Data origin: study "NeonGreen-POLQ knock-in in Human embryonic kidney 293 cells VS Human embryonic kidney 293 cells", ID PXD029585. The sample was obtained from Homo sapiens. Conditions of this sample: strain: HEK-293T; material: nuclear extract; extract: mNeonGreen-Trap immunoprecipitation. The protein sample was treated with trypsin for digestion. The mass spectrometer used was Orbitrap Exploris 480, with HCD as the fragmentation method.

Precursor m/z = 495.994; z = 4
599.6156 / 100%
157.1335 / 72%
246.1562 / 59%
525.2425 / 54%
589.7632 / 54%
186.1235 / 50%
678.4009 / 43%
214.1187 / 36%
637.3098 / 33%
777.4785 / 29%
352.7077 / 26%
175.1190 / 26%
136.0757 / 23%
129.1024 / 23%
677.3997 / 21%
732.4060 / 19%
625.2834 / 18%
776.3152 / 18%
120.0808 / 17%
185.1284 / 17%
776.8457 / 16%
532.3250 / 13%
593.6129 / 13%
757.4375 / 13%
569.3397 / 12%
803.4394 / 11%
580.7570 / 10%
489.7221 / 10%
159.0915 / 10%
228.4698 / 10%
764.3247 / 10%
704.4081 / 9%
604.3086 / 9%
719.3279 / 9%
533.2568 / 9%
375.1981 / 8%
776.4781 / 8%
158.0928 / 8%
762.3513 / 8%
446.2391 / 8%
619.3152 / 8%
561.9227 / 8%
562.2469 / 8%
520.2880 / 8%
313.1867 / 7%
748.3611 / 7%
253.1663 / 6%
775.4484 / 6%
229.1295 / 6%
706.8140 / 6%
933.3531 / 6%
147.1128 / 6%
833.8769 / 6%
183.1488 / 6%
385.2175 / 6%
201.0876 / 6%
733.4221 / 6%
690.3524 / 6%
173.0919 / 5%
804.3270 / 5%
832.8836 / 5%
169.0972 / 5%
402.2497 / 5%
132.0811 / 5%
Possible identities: {"ALLRDYAEACRDASAEAR": 0.99}
Modifications: none | Formula: C81H133N27O29S | Share of listed intensity explained: 57% | Bonds covered: 15 of 17 | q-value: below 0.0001 | Organism: Homo sapiens
Identified fragments: immonium Y at 136.0757; a2 at 157.1335; y1-NH3 at 158.0928; internal AE-CO at 173.0919; y1 at 175.1190; b2 at 185.1284; internal AE at 201.0876; y2-NH3 at 229.1295; y2 at 246.1562; y3 at 375.1981; internal LRD at 385.2175; y4 at 446.2391; y9^2 at 489.7221; y10^2 at 525.2425; y15^3 at 561.9227; b5 at 569.3397; y11-H2O^2 at 580.7570; y11^2 at 589.7632; y16^3 at 599.6156; y6 at 604.3086; y12^2 at 625.2834; y17^3 at 637.3098; a6 at 704.4081; y13^2 at 706.8140; y7 at 719.3279; b6 at 732.4060; y14^2 at 764.3247; a7 at 775.4484; b7 at 803.4394